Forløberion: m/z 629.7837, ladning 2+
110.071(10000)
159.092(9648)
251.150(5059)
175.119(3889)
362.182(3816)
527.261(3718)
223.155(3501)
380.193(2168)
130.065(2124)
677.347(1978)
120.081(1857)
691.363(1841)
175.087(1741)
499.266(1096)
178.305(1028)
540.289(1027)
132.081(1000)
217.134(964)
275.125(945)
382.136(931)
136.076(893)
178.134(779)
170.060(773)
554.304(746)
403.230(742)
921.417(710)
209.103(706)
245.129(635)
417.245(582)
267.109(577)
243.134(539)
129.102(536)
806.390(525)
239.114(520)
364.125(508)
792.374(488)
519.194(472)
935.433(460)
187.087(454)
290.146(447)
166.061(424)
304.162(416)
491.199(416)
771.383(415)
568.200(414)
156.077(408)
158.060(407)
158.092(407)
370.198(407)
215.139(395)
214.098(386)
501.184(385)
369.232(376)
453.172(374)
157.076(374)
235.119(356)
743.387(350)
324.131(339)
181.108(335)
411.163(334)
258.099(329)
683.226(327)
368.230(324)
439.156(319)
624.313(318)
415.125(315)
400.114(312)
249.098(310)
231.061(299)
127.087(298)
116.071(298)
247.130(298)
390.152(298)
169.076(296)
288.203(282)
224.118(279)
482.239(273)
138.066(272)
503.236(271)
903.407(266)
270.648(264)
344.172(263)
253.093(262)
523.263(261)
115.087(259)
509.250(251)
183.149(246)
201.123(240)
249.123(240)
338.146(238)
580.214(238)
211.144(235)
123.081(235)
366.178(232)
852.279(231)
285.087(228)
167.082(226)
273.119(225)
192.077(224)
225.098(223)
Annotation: 110.071: Imm-H, 158.092: y1-17, 175.119: y1, 304.162: y2, 324.131: b3, 338.146: internal-AHE, 362.182: internal-HIE-18, 364.125: internal-HED-18, 380.193: internal-HIE, 382.136: internal-HED, 390.152: internal-DHH, 417.245: y3, 453.172: b4, 503.236: internal-DHHI, 519.194: internal-HEDH, 554.304: y4, 568.200: b5, 691.363: y5, 806.390: y6, 935.433: y7
Peptide candidates:
1) DAHEDHHIER - 0.80
Measured neutral mass: 1257.553 Da

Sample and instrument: Sample species: Scylla paramamosain. The enzyme used for digestion was trypsin. Acquisition: HCD on Orbitrap Fusion Lumos.